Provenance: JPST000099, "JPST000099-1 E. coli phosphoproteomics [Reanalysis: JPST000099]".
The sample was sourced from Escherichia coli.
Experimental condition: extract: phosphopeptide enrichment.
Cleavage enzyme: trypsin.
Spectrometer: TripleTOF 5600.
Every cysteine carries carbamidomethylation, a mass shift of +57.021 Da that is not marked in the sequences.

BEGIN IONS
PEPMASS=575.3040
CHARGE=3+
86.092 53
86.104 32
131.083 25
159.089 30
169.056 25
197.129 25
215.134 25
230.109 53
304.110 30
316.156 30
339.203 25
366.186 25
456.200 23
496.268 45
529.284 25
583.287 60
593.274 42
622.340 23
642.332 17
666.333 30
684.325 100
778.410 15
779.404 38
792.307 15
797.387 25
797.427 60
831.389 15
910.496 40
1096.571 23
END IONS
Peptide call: DGILTQWLLTSYSAR
Match confidence: 0.90
Also possible: -
Modified residues: none
Elemental formula: C78H122N20O24
Calculated mass: 1722.8941 Da
Share of listed intensity explained: 45%
Cleavages seen: 5 of 14
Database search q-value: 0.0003
Organism: Escherichia coli
Neutral mass: 1722.890 Da
Order not shown by the fragments: D1-Q6, S11-R15
Ions assigned: 159.089 imm W | 316.156 y3-NH3 | 583.287 y5 | 666.333 y6-H2O | 684.325 y6 | 779.404 y7-H2O | 797.387 b7-NH3 | 797.427 y7 | 910.496 y8 | 1096.571 y9